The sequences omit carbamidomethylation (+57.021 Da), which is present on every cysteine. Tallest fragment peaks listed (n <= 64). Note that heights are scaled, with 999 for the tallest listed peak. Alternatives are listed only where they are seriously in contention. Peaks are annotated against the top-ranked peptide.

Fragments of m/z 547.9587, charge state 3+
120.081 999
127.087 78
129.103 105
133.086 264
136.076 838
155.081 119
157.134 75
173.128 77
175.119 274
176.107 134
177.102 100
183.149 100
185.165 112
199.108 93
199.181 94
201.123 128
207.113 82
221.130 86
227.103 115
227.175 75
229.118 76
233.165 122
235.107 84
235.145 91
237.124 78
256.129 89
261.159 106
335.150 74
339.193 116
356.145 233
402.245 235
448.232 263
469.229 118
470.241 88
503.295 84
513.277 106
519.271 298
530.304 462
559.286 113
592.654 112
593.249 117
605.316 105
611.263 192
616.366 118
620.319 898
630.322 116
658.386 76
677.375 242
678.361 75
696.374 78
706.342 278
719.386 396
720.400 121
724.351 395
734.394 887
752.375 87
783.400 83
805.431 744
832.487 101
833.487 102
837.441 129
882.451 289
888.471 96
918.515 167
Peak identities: 175.12 -> y_1 +R; 402.25 -> y_3 +NL; 530.30 -> y_4 +Q; 677.38 -> y_5 +F; 339.19 -> y_5++; 734.39 -> y_6 +G; 805.43 -> y_7 +A; 918.52 -> y_8 +L; 155.08 -> b_2 +GP; 256.13 -> b_3 +T; 611.26 -> b_6 +PEE; 724.35 -> b_7 +I; 837.44 -> b_8 +L; 513.28 -> y_4-NH3; 706.34 -> b_7-H2O; 127.09 -> a_2; 199.11 -> internal PT; 199.18 -> internal IL-CO; 227.10 -> internal PE; 227.18 -> internal IL; 356.15 -> internal PEE; 469.23 -> internal PEEI; 120.08 -> F immonium
Assignment: GPTPEEILAGFQNLR
Conf.: near certain
Modified residues: none | Molecular formula: C73H116N20O23 | Precursor mass error: +1.2 ppm | Intensity explained: 49% | Cleavages seen: 10 of 14 | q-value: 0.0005 | Protein: Prefoldin subunit 2 (PSYICH_LOCUS8585, A0A9P0D2M0) | Residues: 12-26 | Order not fixed by the main ion series: G1-P2, P4-E6, N13-L14

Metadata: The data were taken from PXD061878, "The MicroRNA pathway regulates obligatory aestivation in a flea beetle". Species of origin: Psylliodes chrysocephalus. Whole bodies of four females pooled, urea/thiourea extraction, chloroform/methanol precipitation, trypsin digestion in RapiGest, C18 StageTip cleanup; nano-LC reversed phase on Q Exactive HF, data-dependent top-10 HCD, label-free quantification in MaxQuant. Recorded for this sample: material: whole body, adult females (pool of 4). Protease for the digest: trypsin. Fragmentation was carried out by HCD.